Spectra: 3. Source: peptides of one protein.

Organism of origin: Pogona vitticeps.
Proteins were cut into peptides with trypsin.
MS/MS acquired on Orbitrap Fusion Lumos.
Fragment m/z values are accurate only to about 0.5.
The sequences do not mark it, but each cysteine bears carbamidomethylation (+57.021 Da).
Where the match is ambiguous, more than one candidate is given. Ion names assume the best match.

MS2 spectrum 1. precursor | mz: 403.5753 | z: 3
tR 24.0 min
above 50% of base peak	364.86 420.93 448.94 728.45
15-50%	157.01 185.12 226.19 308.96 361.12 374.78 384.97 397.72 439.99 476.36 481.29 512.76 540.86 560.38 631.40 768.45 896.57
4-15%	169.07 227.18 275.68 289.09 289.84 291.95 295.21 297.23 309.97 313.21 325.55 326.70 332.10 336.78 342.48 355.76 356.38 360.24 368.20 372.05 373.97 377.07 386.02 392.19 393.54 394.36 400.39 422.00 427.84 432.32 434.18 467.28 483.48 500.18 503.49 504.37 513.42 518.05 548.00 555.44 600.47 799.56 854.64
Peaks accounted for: 432.32 -> y3 +REK, 560.38 -> y4 +K, 631.40 -> y5 +A, 728.45 -> y6 +P, 364.86 -> y6²⁺, 799.56 -> y7 +A, 400.39 -> y7²⁺, 896.57 -> y8 +P, 448.94 -> y8²⁺, 512.76 -> y9²⁺ +K, 185.12 -> b2 +SP, 313.21 -> b3 +K, 481.29 -> b5 +PA, 289.84 -> b6²⁺ +P, 325.55 -> b7²⁺ +A, 467.28 -> b9²⁺ +KR, 295.21 -> b3-H2O, 392.19 -> b4-H2O, 397.72 -> prec-H2O³⁺
Match: SPKPAPAKREK
P(correct): 99%

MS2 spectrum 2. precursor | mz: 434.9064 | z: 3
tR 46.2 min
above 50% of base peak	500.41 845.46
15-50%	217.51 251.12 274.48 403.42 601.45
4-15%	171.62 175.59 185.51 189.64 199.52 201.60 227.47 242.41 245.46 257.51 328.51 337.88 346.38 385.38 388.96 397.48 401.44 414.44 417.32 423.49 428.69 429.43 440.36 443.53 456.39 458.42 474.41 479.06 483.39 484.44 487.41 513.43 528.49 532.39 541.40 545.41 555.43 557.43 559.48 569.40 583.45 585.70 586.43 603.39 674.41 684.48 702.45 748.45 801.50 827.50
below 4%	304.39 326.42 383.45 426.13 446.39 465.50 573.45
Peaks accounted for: 274.48 -> y2 +VR, 403.42 -> y3 +E, 500.41 -> y4 +P, 251.12 -> y4²⁺, 748.45 -> y6 +FT, 845.46 -> y7 +P, 423.49 -> y7²⁺, 487.41 -> y8²⁺ +K, 458.42 -> b4, 555.43 -> b5 +P, 702.45 -> b6 +F, 385.38 -> y3-H2O, 483.39 -> y4-NH3, 414.44 -> y7-H2O²⁺, 440.36 -> b4-H2O, 601.45 -> y5 or y10²⁺
Match: TDLKPFTPEVR
P(correct): 99%

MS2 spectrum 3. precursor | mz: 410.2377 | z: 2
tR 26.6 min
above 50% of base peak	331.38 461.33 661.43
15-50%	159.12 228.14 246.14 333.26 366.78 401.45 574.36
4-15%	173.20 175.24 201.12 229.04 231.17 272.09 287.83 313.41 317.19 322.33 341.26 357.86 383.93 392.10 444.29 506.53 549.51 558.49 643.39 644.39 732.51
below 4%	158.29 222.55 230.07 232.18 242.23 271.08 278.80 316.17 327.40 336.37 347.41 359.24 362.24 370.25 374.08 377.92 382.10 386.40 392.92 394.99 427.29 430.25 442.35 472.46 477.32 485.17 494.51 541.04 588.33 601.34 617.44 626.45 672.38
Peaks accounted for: 175.24 -> y1 +R, 232.18 -> y2 +G, 333.26 -> y3 +T, 461.33 -> y4 +K, 231.17 -> y4²⁺, 574.36 -> y5 +L, 287.83 -> y5²⁺, 661.43 -> y6 +S, 331.38 -> y6²⁺, 732.51 -> y7 +A, 366.78 -> y7²⁺, 159.12 -> b2 +SA, 246.14 -> b3 +S, 359.24 -> b4 +L, 588.33 -> b6 +KT, 316.17 -> y3-NH3, 444.29 -> y4-NH3, 643.39 -> y6-H2O, 644.39 -> y6-NH3, 322.33 -> y6-H2O²⁺, 357.86 -> y7-H2O²⁺, 228.14 -> b3-H2O, 341.26 -> b4-H2O, 617.44 -> a7, 401.45 -> prec-H2O²⁺
Match: SASLKTGR
P(correct): 99%

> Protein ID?
Microtubule-associated protein 1A isoform X1 (MAP1A, A0ABM5EWX5).